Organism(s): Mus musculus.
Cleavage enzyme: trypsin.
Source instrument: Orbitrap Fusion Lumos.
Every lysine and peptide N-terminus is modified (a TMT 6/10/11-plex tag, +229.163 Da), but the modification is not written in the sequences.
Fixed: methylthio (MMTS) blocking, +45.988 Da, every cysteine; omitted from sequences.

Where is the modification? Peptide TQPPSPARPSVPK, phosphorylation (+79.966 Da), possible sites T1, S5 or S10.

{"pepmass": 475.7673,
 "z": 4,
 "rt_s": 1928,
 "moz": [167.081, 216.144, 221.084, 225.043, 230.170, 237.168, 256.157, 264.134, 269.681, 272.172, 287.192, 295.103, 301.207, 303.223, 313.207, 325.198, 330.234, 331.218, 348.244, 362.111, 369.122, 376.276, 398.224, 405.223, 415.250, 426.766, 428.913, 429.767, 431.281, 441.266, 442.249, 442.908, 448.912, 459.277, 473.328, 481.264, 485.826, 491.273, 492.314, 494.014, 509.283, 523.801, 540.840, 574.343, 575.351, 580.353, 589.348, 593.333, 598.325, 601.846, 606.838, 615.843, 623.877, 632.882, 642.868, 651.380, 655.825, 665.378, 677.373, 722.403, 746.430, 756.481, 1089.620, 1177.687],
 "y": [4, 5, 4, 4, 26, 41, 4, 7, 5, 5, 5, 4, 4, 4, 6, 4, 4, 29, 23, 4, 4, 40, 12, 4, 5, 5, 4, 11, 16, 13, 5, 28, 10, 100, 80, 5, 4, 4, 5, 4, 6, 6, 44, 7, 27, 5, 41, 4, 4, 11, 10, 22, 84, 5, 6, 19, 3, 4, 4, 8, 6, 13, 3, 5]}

It sits on S5: TQPPS(ph)PARPSVPK. When tested against b1 at 331.218, y10(3+) at 448.912 and b2 at 459.277, the placement at S5 holds and the placement at T1 does not. Localization to S5 is in line with y7(2+) at 492.314, y8(2+) at 540.840 and y5 at 756.481; localization to S10 is not.

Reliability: firm
Peak annotations: 376.28 -> y1, 473.33 -> y2, 237.17 -> y2(2+), 756.48 -> y5, 492.31 -> y7(2+), 540.84 -> y8(2+), 448.91 -> y10(3+), 481.26 -> y11(3+), 331.22 -> b1, 459.28 -> b2, 575.35 -> y9-H3PO4(2+), 623.88 -> y10-H3PO4(2+), 441.27 -> b2-H2O, 442.25 -> b2-NH3, 722.40 -> b5-H3PO4, 523.80 -> b8-H3PO4(2+), 615.84 -> b10-H3PO4(2+), 655.83 -> b10-H2O(2+), 665.38 -> b11-H3PO4(2+), 303.22 -> a1, 431.28 -> a2, 325.20 -> PAR internal, 362.11 -> PPS(ph) internal, 509.28 -> PARPS internal, 230.17 -> cleaved tag